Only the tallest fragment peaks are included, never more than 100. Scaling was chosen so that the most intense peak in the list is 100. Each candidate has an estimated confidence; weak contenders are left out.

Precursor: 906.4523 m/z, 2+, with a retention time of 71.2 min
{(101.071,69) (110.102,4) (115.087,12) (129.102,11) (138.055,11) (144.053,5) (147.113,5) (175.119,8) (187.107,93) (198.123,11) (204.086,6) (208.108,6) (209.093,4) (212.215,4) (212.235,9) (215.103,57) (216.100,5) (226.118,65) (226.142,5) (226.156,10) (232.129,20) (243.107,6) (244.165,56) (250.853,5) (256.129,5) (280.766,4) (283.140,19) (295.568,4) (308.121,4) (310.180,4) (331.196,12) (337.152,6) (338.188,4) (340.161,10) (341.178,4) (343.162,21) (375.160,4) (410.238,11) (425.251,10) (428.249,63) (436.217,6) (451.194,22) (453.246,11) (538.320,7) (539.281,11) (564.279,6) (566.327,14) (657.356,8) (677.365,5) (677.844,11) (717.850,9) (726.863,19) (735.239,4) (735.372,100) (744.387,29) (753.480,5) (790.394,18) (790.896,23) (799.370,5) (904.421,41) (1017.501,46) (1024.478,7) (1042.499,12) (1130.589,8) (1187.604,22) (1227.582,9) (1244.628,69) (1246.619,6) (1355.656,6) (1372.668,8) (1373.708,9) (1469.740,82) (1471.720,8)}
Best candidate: DVQPQGGLLC[Carbamidomethyl]STQPSPK
Probability: 0.99
Molecular formula: C76H126N22O27S
Calculated mass: 1810.8883 Da
Matched intensity: 79%
Bonds covered: 13 of 16
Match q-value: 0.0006
Specificity: one end was not made by the enzyme
Fragment matches:
m/z 101.07: Imm-Q
m/z 129.10: y1-18
m/z 147.11: y1
m/z 187.11: a2
m/z 198.12: int(QP-28)
m/z 215.10: b2
m/z 226.12: int(QP)
m/z 226.16: y2-18
m/z 243.11: int(QGG)
m/z 244.17: y2
m/z 283.14: int(PQG)
m/z 331.20: y3
m/z 340.16: int(PQGG)
m/z 343.16: b3
m/z 410.24: y4-18
m/z 428.25: y4
m/z 453.25: int(VQPQ)
m/z 539.28: y5-17
m/z 566.33: int(PQGGLL)
m/z 657.36: y6
m/z 677.84: y13-18^2+
m/z 726.86: y14-17^2+
m/z 735.37: y14^2+
m/z 744.39: y7
m/z 790.39: y15-18^2+
m/z 790.90: y15-17^2+
m/z 904.42: y8
m/z 1017.50: y9
m/z 1130.59: y10
m/z 1187.60: y11
m/z 1244.63: y12
m/z 1355.66: y13-17
m/z 1469.74: y14

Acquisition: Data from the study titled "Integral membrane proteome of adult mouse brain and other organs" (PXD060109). Material from Mus musculus was analysed. Experimental condition: genotype: wild type; material: spleen; extract: integral membrane fraction (carbonate-extracted); time: adult. Cleaved with trypsin.